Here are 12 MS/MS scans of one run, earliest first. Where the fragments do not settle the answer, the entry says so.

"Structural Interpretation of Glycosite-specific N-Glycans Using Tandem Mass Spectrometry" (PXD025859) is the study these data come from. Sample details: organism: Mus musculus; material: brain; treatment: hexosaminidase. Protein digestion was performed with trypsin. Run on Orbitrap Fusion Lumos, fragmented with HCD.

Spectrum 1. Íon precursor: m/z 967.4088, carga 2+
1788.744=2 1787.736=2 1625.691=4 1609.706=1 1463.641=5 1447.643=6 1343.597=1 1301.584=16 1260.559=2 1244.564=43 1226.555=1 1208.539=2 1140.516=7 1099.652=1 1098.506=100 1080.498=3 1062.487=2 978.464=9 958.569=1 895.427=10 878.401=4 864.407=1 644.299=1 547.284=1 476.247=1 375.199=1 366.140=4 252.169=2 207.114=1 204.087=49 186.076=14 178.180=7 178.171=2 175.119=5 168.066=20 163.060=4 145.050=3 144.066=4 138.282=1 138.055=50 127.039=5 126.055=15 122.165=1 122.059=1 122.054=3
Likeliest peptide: SFN[+1038.3751]ATAER
Match probability: 90%
Molecular formula: C77H124N14O43; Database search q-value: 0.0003
Fragment annotation:
1788.744=2 [Y5 isotope] 1787.736=2 [Y5] 1625.691=4 [Y4] 1609.706=1 [?] 1463.641=5 [Y3] 1447.643=6 [Y2+Fuc] 1343.597=1 [?] 1301.584=16 [Y2] 1260.559=2 [?] 1244.564=43 [Y1+Fuc] 1226.555=1 [?] 1208.539=2 [?] 1140.516=7 [?] 1099.652=1 [?] 1098.506=100 [Y1] 1080.498=3 [?] 1062.487=2 [?] 978.464=9 [?] 958.569=1 [?] 895.427=10 [Y0] 878.401=4 [?] 864.407=1 [?] 644.299=1 [y6-17] 547.284=1 [y5] 476.247=1 [y4] 375.199=1 [y3] 366.140=4 [HexHexNAc] 252.169=2 [?] 207.114=1 [a2] 204.087=49 [HexNAc] 186.076=14 [HexNAc-H2O] 178.180=7 [?] 178.171=2 [?] 175.119=5 [y1] 168.066=20 [HexNAc-2H2O] 163.060=4 [?] 145.050=3 [?] 144.066=4 [HexNAc fragment] 138.282=1 [?] 138.055=50 [HexNAc fragment] 127.039=5 [?] 126.055=15 [?] 122.165=1 [?] 122.059=1 [?] 122.054=3 [?]

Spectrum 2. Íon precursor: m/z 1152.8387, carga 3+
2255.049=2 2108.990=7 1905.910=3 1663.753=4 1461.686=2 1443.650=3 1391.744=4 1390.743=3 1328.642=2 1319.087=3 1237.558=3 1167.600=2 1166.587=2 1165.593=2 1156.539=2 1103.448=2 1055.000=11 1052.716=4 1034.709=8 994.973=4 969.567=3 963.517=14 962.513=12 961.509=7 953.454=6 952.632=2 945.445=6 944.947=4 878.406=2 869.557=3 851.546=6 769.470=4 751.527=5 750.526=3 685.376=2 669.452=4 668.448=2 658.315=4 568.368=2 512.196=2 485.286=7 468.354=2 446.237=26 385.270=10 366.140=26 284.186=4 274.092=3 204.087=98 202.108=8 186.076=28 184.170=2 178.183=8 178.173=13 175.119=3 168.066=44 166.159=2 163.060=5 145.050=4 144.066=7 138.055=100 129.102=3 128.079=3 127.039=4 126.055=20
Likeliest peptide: TVYLHANQTGYPDPSSR plus an N-glycan near 1550 Da; its composition is open, taking the precursor as the M+1 isotope peak
Match probability: 90%
Fragment annotation:
2255.049=2 [Y1+Fuc] 2108.990=7 [Y1] 1905.910=3 [Y0] 1663.753=4 [?] 1461.686=2 [?] 1443.650=3 [b13-17] 1391.744=4 [?] 1390.743=3 [?] 1328.642=2 [b12-17] 1319.087=3 [?] 1237.558=3 [Y3(2+)] 1167.600=2 [?] 1166.587=2 [?] 1165.593=2 [?] 1156.539=2 [Y2(2+)] 1103.448=2 [?] 1055.000=11 [Y1(2+)] 1052.716=4 [?] 1034.709=8 [?] 994.973=4 [?] 969.567=3 [?] 963.517=14 [?] 962.513=12 [?] 961.509=7 [?] 953.454=6 [Y0(2+)] 952.632=2 [?] 945.445=6 [?] 944.947=4 [?] 878.406=2 [y8] 869.557=3 [?] 851.546=6 [?] 769.470=4 [?] 751.527=5 [?] 750.526=3 [?] 685.376=2 [b6] 669.452=4 [?] 668.448=2 [?] 658.315=4 [y6] 568.368=2 [?] 512.196=2 [HexHexNAcFuc] 485.286=7 [?] 468.354=2 [?] 446.237=26 [y4] 385.270=10 [?] 366.140=26 [HexHexNAc] 284.186=4 [?] 274.092=3 [?] 204.087=98 [HexNAc] 202.108=8 [?] 186.076=28 [HexNAc-H2O] 184.170=2 [?] 178.183=8 [?] 178.173=13 [?] 175.119=3 [y1] 168.066=44 [HexNAc-2H2O] 166.159=2 [?] 163.060=5 [?] 145.050=4 [?] 144.066=7 [HexNAc fragment] 138.055=100 [HexNAc fragment] 129.102=3 [?] 128.079=3 [?] 127.039=4 [?] 126.055=20 [?]

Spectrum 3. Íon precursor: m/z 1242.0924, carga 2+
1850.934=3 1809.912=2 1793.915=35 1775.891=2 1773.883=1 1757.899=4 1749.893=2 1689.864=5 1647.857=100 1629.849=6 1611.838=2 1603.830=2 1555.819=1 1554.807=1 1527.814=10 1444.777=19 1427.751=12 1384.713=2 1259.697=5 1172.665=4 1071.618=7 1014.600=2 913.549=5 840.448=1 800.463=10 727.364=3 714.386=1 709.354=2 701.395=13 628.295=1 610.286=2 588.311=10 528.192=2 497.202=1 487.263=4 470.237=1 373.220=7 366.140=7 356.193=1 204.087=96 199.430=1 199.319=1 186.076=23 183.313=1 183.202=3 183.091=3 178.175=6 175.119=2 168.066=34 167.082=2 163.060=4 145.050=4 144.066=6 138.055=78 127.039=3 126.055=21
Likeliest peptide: ANSTGTLVITNPTR plus an N-glycan near 1038 Da; its composition is open
Match probability: 90%
Fragment annotation:
1850.934=3 [Y2] 1809.912=2 [?] 1793.915=35 [Y1+Fuc] 1775.891=2 [?] 1773.883=1 [?] 1757.899=4 [?] 1749.893=2 [?] 1689.864=5 [?] 1647.857=100 [Y1] 1629.849=6 [?] 1611.838=2 [?] 1603.830=2 [?] 1555.819=1 [?] 1554.807=1 [?] 1527.814=10 [?] 1444.777=19 [Y0] 1427.751=12 [?] 1384.713=2 [?] 1259.697=5 [y12] 1172.665=4 [y11] 1071.618=7 [y10] 1014.600=2 [y9] 913.549=5 [y8] 840.448=1 [b9-17] 800.463=10 [y7] 727.364=3 [b8-17] 714.386=1 [?] 709.354=2 [?] 701.395=13 [y6] 628.295=1 [b7-17] 610.286=2 [?] 588.311=10 [y5] 528.192=2 [Hex2HexNAc] 497.202=1 [?] 487.263=4 [y4] 470.237=1 [y4-17] 373.220=7 [y3] 366.140=7 [HexHexNAc] 356.193=1 [y3-17] 204.087=96 [HexNAc] 199.430=1 [?] 199.319=1 [?] 186.076=23 [HexNAc-H2O] 183.313=1 [?] 183.202=3 [?] 183.091=3 [?] 178.175=6 [?] 175.119=2 [y1] 168.066=34 [HexNAc-2H2O] 167.082=2 [?] 163.060=4 [?] 145.050=4 [?] 144.066=6 [HexNAc fragment] 138.055=78 [HexNAc fragment] 127.039=3 [?] 126.055=21 [?]

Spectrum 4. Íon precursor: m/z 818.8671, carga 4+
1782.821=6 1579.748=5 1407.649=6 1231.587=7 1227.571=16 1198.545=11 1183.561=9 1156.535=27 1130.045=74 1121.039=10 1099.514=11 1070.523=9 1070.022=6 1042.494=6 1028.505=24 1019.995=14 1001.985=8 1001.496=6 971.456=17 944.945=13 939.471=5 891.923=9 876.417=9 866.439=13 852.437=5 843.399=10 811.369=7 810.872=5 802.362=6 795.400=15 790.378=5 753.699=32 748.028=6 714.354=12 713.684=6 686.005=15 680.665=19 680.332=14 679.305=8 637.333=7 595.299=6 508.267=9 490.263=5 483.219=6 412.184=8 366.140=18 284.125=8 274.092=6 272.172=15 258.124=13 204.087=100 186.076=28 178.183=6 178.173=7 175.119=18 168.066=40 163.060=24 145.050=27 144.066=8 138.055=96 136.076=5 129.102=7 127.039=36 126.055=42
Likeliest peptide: WALHSASVSHNASAFTVDR plus an N-glycan near 1216 Da; its composition is open
Match probability: 90%
Fragment annotation:
1782.821=6 [?] 1579.748=5 [?] 1407.649=6 [?] 1231.587=7 [Y2(2+)] 1227.571=16 [?] 1198.545=11 [?] 1183.561=9 [?] 1156.535=27 [?] 1130.045=74 [Y1(2+)] 1121.039=10 [?] 1099.514=11 [?] 1070.523=9 [?] 1070.022=6 [?] 1042.494=6 [?] 1028.505=24 [Y0(2+)] 1019.995=14 [?] 1001.985=8 [?] 1001.496=6 [?] 971.456=17 [?] 944.945=13 [?] 939.471=5 [b9] 891.923=9 [?] 876.417=9 [?] 866.439=13 [y8] 852.437=5 [b8] 843.399=10 [y16(2+)] 811.369=7 [?] 810.872=5 [?] 802.362=6 [?] 795.400=15 [y7] 790.378=5 [?] 753.699=32 [Y1(3+)] 748.028=6 [?] 714.354=12 [?] 713.684=6 [?] 686.005=15 [Y0(3+)] 680.665=19 [?] 680.332=14 [?] 679.305=8 [?] 637.333=7 [y5] 595.299=6 [b5] 508.267=9 [b4] 490.263=5 [y4] 483.219=6 [?] 412.184=8 [?] 366.140=18 [HexHexNAc] 284.125=8 [?] 274.092=6 [?] 272.172=15 [?] 258.124=13 [b2] 204.087=100 [HexNAc] 186.076=28 [HexNAc-H2O] 178.183=6 [?] 178.173=7 [?] 175.119=18 [y1] 168.066=40 [HexNAc-2H2O] 163.060=24 [?] 145.050=27 [?] 144.066=8 [HexNAc fragment] 138.055=96 [HexNAc fragment] 136.076=5 [?] 129.102=7 [?] 127.039=36 [?] 126.055=42 [?]

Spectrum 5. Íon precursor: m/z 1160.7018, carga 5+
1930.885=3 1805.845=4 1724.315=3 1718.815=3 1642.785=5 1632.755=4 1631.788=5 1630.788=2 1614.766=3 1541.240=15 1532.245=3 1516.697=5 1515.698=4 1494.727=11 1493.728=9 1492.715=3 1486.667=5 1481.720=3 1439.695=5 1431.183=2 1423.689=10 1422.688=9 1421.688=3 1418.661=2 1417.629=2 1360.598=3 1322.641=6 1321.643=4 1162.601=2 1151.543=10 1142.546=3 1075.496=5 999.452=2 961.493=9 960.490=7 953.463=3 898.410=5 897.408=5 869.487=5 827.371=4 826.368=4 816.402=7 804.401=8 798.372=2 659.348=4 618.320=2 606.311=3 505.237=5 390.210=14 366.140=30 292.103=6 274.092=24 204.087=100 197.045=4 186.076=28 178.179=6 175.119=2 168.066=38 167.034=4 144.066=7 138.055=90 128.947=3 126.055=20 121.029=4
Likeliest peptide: VFFGEHVHGATINFTMENQIHQHGK carrying about 2920 Da of N-glycan of unsettled composition, taking the precursor as the M+1 isotope peak
Match probability: 90%
Fragment annotation:
1930.885=3 [?] 1805.845=4 [?] 1724.315=3 [?] 1718.815=3 [?] 1642.785=5 [Y2(2+)] 1632.755=4 [?] 1631.788=5 [?] 1630.788=2 [?] 1614.766=3 [?] 1541.240=15 [Y1(2+)] 1532.245=3 [?] 1516.697=5 [?] 1515.698=4 [?] 1494.727=11 [?] 1493.728=9 [?] 1492.715=3 [?] 1486.667=5 [?] 1481.720=3 [?] 1439.695=5 [Y0(2+)] 1431.183=2 [?] 1423.689=10 [?] 1422.688=9 [?] 1421.688=3 [?] 1418.661=2 [?] 1417.629=2 [?] 1360.598=3 [?] 1322.641=6 [y11] 1321.643=4 [?] 1162.601=2 [?] 1151.543=10 [?] 1142.546=3 [?] 1075.496=5 [?] 999.452=2 [?] 961.493=9 [y8] 960.490=7 [?] 953.463=3 [b8] 898.410=5 [?] 897.408=5 [?] 869.487=5 [?] 827.371=4 [?] 826.368=4 [?] 816.402=7 [b7] 804.401=8 [?] 798.372=2 [?] 659.348=4 [?] 618.320=2 [?] 606.311=3 [y5] 505.237=5 [?] 390.210=14 [?] 366.140=30 [HexHexNAc] 292.103=6 [NeuAc] 274.092=24 [NeuAc-H2O] 204.087=100 [HexNAc] 197.045=4 [?] 186.076=28 [HexNAc-H2O] 178.179=6 [?] 175.119=2 [?] 168.066=38 [HexNAc-2H2O] 167.034=4 [?] 144.066=7 [HexNAc fragment] 138.055=90 [HexNAc fragment] 128.947=3 [?] 126.055=20 [?] 121.029=4 [?]

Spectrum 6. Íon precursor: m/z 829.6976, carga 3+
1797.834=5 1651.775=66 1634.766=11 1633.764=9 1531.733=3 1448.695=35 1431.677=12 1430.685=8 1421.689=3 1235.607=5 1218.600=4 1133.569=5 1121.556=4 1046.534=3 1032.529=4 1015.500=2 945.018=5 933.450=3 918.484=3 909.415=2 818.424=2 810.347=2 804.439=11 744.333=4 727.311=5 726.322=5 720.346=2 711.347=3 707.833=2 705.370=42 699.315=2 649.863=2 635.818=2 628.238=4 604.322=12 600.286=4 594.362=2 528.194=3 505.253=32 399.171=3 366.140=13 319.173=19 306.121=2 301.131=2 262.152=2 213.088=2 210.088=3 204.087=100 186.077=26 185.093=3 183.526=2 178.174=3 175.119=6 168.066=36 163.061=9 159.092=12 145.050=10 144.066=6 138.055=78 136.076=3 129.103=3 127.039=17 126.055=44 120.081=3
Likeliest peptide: ETWNN[+1038.3751]VTVWGSR
Match probability: 90%
Molecular formula: C104H159N21O49; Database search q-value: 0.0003
Fragment annotation:
1797.834=5 [Y1+Fuc] 1651.775=66 [Y1] 1634.766=11 [?] 1633.764=9 [?] 1531.733=3 [?] 1448.695=35 [Y0] 1431.677=12 [?] 1430.685=8 [?] 1421.689=3 [?] 1235.607=5 [?] 1218.600=4 [y10] 1133.569=5 [?] 1121.556=4 [?] 1046.534=3 [?] 1032.529=4 [y9] 1015.500=2 [y9-17] 945.018=5 [?] 933.450=3 [?] 918.484=3 [y8] 909.415=2 [?] 818.424=2 [?] 810.347=2 [?] 804.439=11 [y7] 744.333=4 [b6] 727.311=5 [b6-17] 726.322=5 [b6-18] 720.346=2 [?] 711.347=3 [?] 707.833=2 [?] 705.370=42 [y6] 699.315=2 [?] 649.863=2 [?] 635.818=2 [?] 628.238=4 [b5-17] 604.322=12 [y5] 600.286=4 [?] 594.362=2 [?] 528.194=3 [Hex2HexNAc] 505.253=32 [y4] 399.171=3 [b3-18] 366.140=13 [HexHexNAc] 319.173=19 [y3] 306.121=2 [?] 301.131=2 [int. WN] 262.152=2 [y2] 213.088=2 [b2-18] 210.088=3 [?] 204.087=100 [HexNAc] 186.077=26 [HexNAc-H2O] 185.093=3 [?] 183.526=2 [?] 178.174=3 [?] 175.119=6 [y1] 168.066=36 [HexNAc-2H2O] 163.061=9 [?] 159.092=12 [Imm-W] 145.050=10 [?] 144.066=6 [HexNAc fragment] 138.055=78 [HexNAc fragment] 136.076=3 [?] 129.103=3 [?] 127.039=17 [?] 126.055=44 [?] 120.081=3 [?]

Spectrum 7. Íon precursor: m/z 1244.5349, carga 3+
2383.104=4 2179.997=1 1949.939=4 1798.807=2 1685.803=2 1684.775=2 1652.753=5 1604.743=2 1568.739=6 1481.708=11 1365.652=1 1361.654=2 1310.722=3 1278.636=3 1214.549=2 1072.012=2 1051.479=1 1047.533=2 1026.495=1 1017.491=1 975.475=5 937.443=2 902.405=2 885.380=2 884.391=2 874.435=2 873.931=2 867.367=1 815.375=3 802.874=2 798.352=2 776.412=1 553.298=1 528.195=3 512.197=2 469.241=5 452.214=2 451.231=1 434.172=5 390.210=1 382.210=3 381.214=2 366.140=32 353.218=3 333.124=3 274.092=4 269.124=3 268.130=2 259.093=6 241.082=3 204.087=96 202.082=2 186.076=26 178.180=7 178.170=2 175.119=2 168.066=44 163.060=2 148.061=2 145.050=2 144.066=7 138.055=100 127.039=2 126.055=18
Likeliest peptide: not identified

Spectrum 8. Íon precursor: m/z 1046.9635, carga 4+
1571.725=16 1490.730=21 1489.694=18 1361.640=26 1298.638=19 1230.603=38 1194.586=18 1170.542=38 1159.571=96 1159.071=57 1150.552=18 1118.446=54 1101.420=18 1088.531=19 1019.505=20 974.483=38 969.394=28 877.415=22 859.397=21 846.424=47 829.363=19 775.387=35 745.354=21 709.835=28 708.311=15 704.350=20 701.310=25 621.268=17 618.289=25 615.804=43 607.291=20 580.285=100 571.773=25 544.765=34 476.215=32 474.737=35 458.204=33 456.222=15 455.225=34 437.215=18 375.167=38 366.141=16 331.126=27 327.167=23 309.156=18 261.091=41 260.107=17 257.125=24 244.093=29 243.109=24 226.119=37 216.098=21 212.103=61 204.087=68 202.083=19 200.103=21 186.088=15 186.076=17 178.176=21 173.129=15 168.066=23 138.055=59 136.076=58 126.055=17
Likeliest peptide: no confident match

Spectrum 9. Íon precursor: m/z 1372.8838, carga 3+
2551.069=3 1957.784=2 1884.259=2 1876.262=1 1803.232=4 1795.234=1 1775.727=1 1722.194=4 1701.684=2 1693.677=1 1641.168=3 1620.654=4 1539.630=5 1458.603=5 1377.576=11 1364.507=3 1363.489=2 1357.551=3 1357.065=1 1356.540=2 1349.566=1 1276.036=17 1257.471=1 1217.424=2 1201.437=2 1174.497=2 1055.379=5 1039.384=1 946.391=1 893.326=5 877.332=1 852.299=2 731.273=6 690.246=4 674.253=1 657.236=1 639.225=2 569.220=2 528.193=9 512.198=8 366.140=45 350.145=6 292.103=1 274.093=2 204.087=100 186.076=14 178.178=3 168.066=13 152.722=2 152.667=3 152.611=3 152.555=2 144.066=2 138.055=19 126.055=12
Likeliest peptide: none found

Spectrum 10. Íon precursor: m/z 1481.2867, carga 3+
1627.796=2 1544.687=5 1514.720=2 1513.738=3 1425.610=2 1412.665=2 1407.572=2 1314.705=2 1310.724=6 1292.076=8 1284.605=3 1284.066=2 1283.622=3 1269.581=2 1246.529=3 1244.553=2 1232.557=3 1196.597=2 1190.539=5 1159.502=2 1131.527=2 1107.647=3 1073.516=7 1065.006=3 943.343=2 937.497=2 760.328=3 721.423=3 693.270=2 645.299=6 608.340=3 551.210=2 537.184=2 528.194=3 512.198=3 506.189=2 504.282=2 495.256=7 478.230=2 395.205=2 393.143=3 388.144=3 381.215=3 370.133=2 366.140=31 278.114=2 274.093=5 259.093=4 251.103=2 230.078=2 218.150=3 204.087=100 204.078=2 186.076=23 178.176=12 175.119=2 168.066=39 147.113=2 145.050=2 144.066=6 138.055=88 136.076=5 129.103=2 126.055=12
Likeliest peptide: FKLDWLGNC[+57.0215]SGLNDDSYGYR carrying about 2061 Da of N-glycan of unsettled composition, taking the precursor as the M+1 isotope peak
Match probability: 90%
Fragment annotation:
1627.796=2 [?] 1544.687=5 [?] 1514.720=2 [?] 1513.738=3 [?] 1425.610=2 [?] 1412.665=2 [?] 1407.572=2 [?] 1314.705=2 [?] 1310.724=6 [?] 1292.076=8 [Y1(2+)] 1284.605=3 [?] 1284.066=2 [?] 1283.622=3 [?] 1269.581=2 [?] 1246.529=3 [y11] 1244.553=2 [?] 1232.557=3 [?] 1196.597=2 [?] 1190.539=5 [Y0(2+)] 1159.502=2 [y10] 1131.527=2 [?] 1107.647=3 [?] 1073.516=7 [?] 1065.006=3 [?] 943.343=2 [?] 937.497=2 [?] 760.328=3 [y6] 721.423=3 [?] 693.270=2 [?] 645.299=6 [y5] 608.340=3 [?] 551.210=2 [?] 537.184=2 [?] 528.194=3 [Hex2HexNAc] 512.198=3 [HexHexNAcFuc] 506.189=2 [?] 504.282=2 [b4] 495.256=7 [?] 478.230=2 [?] 395.205=2 [y3] 393.143=3 [?] 388.144=3 [?] 381.215=3 [?] 370.133=2 [?] 366.140=31 [HexHexNAc] 278.114=2 [?] 274.093=5 [?] 259.093=4 [?] 251.103=2 [int. SY] 230.078=2 [int. ND] 218.150=3 [?] 204.087=100 [HexNAc] 204.078=2 [?] 186.076=23 [HexNAc-H2O] 178.176=12 [?] 175.119=2 [y1] 168.066=39 [HexNAc-2H2O] 147.113=2 [?] 145.050=2 [?] 144.066=6 [HexNAc fragment] 138.055=88 [HexNAc fragment] 136.076=5 [Imm-Y] 129.103=2 [?] 126.055=12 [?]

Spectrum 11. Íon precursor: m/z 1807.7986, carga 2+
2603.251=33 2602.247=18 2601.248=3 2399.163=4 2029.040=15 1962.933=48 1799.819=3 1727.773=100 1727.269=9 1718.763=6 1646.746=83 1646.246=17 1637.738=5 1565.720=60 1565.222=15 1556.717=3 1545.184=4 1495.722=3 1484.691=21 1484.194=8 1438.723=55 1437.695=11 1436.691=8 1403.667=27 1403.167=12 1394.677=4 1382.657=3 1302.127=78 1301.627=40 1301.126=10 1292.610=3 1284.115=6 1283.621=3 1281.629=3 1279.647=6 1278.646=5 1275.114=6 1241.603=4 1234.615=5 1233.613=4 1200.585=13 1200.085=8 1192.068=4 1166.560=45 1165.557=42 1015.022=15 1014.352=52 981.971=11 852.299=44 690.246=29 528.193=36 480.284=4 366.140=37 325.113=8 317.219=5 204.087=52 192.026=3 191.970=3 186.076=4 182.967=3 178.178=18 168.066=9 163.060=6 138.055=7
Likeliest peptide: unknown

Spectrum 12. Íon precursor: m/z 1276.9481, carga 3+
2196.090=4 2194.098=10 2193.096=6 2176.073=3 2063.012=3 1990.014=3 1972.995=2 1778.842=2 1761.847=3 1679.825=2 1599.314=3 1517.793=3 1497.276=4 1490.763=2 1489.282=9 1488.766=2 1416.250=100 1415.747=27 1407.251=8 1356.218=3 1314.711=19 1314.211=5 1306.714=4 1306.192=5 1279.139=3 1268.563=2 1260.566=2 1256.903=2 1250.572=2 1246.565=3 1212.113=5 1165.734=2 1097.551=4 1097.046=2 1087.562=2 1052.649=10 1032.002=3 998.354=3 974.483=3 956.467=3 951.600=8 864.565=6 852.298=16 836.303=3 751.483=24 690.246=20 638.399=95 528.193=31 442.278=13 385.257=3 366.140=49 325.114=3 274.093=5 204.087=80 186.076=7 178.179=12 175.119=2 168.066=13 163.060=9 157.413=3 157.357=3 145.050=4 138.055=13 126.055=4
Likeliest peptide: SVSVAAGDSTVLNC[+57.0215]TLTSLLPVGPIR plus an N-glycan near 1200 Da; its composition is open, taking the precursor as the M+1 isotope peak
Match probability: 90%
Fragment annotation:
2196.090=4 [?] 2194.098=10 [?] 2193.096=6 [?] 2176.073=3 [?] 2063.012=3 [?] 1990.014=3 [b20] 1972.995=2 [b20-17] 1778.842=2 [?] 1761.847=3 [?] 1679.825=2 [?] 1599.314=3 [?] 1517.793=3 [?] 1497.276=4 [?] 1490.763=2 [?] 1489.282=9 [?] 1488.766=2 [Y1+Fuc(2+)] 1416.250=100 [?] 1415.747=27 [Y1(2+)] 1407.251=8 [?] 1356.218=3 [?] 1314.711=19 [?] 1314.211=5 [Y0(2+)] 1306.714=4 [?] 1306.192=5 [?] 1279.139=3 [?] 1268.563=2 [?] 1260.566=2 [?] 1256.903=2 [?] 1250.572=2 [?] 1246.565=3 [?] 1212.113=5 [?] 1165.734=2 [y11] 1097.551=4 [?] 1097.046=2 [?] 1087.562=2 [b12] 1052.649=10 [y10] 1032.002=3 [?] 998.354=3 [?] 974.483=3 [b11] 956.467=3 [b11-18] 951.600=8 [y9] 864.565=6 [y8] 852.298=16 [?] 836.303=3 [?] 751.483=24 [y7] 690.246=20 [?] 638.399=95 [y6] 528.193=31 [Hex2HexNAc] 442.278=13 [y4] 385.257=3 [y3] 366.140=49 [HexHexNAc] 325.114=3 [?] 274.093=5 [?] 204.087=80 [HexNAc] 186.076=7 [HexNAc-H2O] 178.179=12 [?] 175.119=2 [y1] 168.066=13 [HexNAc-2H2O] 163.060=9 [?] 157.413=3 [?] 157.357=3 [?] 145.050=4 [?] 138.055=13 [HexNAc fragment] 126.055=4 [?]